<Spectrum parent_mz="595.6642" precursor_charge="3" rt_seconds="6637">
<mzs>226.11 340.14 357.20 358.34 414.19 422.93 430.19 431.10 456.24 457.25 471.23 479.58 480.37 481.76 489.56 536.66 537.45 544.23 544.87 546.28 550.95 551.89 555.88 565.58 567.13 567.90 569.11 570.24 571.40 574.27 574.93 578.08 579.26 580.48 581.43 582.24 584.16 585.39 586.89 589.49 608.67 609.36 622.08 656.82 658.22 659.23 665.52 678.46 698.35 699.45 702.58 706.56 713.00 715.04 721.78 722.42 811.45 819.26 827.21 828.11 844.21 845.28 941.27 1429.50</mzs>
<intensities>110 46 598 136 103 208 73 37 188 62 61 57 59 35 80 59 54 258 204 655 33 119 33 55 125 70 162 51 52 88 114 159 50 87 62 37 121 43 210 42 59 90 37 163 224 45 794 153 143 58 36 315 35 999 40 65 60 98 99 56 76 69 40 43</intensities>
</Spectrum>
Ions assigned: 357.20 = y3+ +PQI, 456.24 = y4+ +V, 569.11 = y5+ +I, 698.35 = y6+ +E, 941.27 = y8+ +NE, 414.19 = b2+ +[TMT6plex]-AL, 658.22 = b4+ +PF, 844.21 = b5+ +W, 422.93 = b5++, 479.58 = b6++ +N, 544.23 = b7++ +E, 608.67 = b8++ +E, 665.52 = b9++ +I, 715.04 = b10++ +V, 340.14 = y3-NH3+, 827.21 = y7+ or b12++, 358.34 = y3+ 13C, 457.25 = y4+ 13C, 570.24 = y5+ 13C, 659.23 = b4+ 13C, 699.45 = y6+ 13C
Peptide call: [TMT6plex]-ALPFWNEEIVPQI, 0.99
Modified residues: a TMT 6/10/11-plex tag on the N-terminus
Monoisotopic mass: 1783.9712 Da
Error: -0.2 ppm
Matched intensity: 51%
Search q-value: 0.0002
Protein: Phosphoglycerate mutase 1 (Pgam1, Q9DBJ1)
Neutral mass: 1783.971 Da
Cleavage: one end was not made by the enzyme
Residues the ladder does not order: A1-L2, P3-F4, P11-I13

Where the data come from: The biological source of the sample is Mus musculus. Lysates acetone precipitated, reduced, alkylated, trypsin digested, TMT labelled and mixed, high pH reversed-phase fractionated into 24 concatenated fractions; nanoLC C18 on Orbitrap Fusion Lumos in SPS-MS3 mode. Proteins were proteolysed with trypsin. Frag. method: CID. The fragment scans are low resolution (about ±0.5 m/z).